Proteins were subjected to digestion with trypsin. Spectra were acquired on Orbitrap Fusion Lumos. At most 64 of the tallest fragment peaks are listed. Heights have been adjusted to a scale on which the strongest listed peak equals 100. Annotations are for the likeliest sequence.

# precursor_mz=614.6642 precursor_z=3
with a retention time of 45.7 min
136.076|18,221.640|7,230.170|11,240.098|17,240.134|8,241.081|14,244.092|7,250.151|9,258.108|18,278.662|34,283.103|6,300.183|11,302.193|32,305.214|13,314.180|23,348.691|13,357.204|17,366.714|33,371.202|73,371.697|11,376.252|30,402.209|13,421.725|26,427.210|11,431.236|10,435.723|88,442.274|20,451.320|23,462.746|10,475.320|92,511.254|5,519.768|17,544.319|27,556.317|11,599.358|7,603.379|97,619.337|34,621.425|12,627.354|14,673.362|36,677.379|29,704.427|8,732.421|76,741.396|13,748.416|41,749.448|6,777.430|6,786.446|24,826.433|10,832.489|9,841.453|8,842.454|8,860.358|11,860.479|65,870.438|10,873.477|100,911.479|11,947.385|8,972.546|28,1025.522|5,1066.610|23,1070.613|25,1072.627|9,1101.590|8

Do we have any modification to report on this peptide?
Yes. Present: a TMTpro tag on the N-terminus.

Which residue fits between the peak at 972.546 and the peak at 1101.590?
The residue mass of glutamate (E) is 129.043, which matches the gap of 129.044.

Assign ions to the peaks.
873.48 y7
435.72 b6++
371.20 b5++
673.36 y5
278.66 b3++
972.55 y8
544.32 y4
786.45 y6
314.18 b4++
442.27 b1
519.77 b8-H2O++
627.35 b4
741.40 b5
305.21 intact tag
556.32 b3
427.21 b6-NH3++
431.24 y3
870.44 b6
250.15 b2++
1101.59 y9
221.64 b1++
599.36 a4

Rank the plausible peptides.
[TMTpro]-HGGANEVSLEIQQR
P(correct): 0.99

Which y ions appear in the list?
y3, y4, y5, y6, y7, y8 and y9.

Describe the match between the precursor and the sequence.
Compared with the calculated m/z (614.6645), the error amounts to -0.5 ppm.

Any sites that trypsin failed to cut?
None.